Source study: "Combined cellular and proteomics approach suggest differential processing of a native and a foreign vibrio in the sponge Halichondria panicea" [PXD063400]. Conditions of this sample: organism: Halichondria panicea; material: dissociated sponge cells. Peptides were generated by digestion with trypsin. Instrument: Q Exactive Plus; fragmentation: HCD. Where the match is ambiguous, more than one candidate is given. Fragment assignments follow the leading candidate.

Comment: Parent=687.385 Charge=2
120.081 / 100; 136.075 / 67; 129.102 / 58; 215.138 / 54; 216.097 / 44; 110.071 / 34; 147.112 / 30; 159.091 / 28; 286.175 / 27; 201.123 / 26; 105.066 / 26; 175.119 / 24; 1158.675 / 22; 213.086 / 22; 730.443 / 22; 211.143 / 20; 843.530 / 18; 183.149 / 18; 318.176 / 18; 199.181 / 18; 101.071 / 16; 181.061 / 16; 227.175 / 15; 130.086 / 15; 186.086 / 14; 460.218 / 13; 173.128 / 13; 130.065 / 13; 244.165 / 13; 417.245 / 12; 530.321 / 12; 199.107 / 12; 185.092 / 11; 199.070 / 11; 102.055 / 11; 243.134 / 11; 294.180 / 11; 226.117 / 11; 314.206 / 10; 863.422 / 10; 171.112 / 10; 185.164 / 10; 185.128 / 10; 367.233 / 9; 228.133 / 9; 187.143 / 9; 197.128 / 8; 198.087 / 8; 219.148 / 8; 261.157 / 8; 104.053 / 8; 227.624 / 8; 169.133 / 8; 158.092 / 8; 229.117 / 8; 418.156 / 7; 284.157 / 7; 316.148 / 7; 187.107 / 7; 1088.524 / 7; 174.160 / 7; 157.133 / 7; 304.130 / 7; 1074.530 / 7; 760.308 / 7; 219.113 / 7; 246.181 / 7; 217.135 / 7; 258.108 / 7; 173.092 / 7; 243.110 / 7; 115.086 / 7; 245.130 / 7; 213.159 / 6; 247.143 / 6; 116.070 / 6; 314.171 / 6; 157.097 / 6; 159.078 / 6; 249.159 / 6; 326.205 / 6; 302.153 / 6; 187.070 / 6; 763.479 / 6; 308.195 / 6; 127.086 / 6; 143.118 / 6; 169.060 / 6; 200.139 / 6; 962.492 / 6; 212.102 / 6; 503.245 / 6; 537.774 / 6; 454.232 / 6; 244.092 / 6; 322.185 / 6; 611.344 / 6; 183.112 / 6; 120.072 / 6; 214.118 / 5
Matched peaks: no assignments
Best hit: not identified